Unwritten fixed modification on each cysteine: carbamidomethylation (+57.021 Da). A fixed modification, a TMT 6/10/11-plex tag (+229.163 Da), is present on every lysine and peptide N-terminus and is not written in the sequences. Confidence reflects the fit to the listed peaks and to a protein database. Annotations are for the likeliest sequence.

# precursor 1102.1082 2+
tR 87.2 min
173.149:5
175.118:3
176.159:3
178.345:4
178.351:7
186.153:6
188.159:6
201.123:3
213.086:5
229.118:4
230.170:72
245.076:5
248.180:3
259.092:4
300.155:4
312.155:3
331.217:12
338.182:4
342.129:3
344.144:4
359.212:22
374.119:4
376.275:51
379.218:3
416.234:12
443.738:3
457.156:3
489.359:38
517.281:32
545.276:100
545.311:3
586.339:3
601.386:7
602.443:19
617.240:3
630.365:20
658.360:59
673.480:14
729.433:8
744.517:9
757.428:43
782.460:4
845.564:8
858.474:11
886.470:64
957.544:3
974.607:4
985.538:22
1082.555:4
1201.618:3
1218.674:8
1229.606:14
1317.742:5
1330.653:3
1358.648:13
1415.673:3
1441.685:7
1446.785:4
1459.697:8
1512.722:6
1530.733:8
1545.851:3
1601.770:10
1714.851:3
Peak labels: 201.123 (internal VE-CO); 229.118 (internal VE); 230.170 (cleaved tag); 245.076 (internal DE); 259.092 (internal EE); 300.155 (internal GEI); 331.217 (a(1)); 344.144 (internal EVD); 359.212 (b(1)); 374.119 (internal DEE); 376.275 (y(1)); 416.234 (b(2)); 489.359 (y(2)); 517.281 (a(3)); 545.276 (b(3)); 602.443 (y(3)); 630.365 (a(4)); 658.360 (b(4)); 673.480 (y(4)); 729.433 (a(5)); 744.517 (y(5)); 757.428 (b(5)); 845.564 (y(6)); 858.474 (a(6)); 886.470 (b(6)); 957.544 (a(7)); 974.607 (y(7)); 985.538 (b(7)); 1082.555 (b(8)-H2O); 1201.618 (a(9)); 1218.674 (y(9)); 1229.606 (b(9)); 1317.742 (y(10)); 1330.653 (a(10)); 1358.648 (b(10)); 1441.685 (b(11)-H2O); 1446.785 (y(11)); 1459.697 (b(11)); 1512.722 (b(12)-H2O); 1530.733 (b(12)); 1545.851 (y(12)); 1601.770 (b(13)); 1714.851 (b(14))
Sequence: EGEIVEVDEETAAILK [very high, 99%]
Calculated monoisotopic mass: 2202.2037 Da
Error: -0.8 ppm
Share of listed intensity explained: 90%
Cleavages seen: 14 of 15
Protein: Arsenite methyltransferase (AS3MT, Q9HBK9)
Position in protein: 296-311

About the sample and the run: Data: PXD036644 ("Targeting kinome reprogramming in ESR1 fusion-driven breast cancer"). The study's record names Homo sapiens and Mus musculus. Sample conditions: material: patient-derived xenograft tumor; clinical group: ER-positive breast cancer; fraction: 05. enzyme=trypsin. Mass spectrometer: LTQ Orbitrap. Fragmentation method: HCD.